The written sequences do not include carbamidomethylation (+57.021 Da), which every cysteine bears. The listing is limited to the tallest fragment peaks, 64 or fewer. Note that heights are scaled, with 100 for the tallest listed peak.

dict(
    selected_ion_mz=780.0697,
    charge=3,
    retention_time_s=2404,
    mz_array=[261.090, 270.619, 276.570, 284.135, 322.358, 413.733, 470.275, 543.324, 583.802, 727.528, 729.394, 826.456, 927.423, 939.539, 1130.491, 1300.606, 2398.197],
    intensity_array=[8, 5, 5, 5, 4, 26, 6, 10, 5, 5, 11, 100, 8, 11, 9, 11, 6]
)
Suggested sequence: EMLPLCEAEGIGVIPWSPLAR - probable
PTMs: only the fixed ones
Mass error: +0.5 ppm
Intensity explained: 82%
Backbone bonds with an ion: 7 of 20
Precursor neutral mass: 2337.187 Da
Peaks accounted for: b2 (261.090), y7^2 (413.733), y8^2 (470.275), y5 (543.324), y6 (729.394), y7 (826.456), y8 (939.539), b10 (1130.491), b12 (1300.606)

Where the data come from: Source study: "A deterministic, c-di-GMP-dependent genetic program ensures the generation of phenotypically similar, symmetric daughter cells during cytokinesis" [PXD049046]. organism=Myxococcus xanthus. Sample conditions: material: cells; treatment: biotin 100 µM and cephalexin 35 µg/ml; time: 4 h; medium: 1% CTT liquid medium; extract: streptavidin enrichment of biotinylated proteins, on-bead tryptic digest. Proteins were subjected to digestion with trypsin. Tandem mass spectra were obtained on Orbitrap Exploris 480 by means of HCD fragmentation.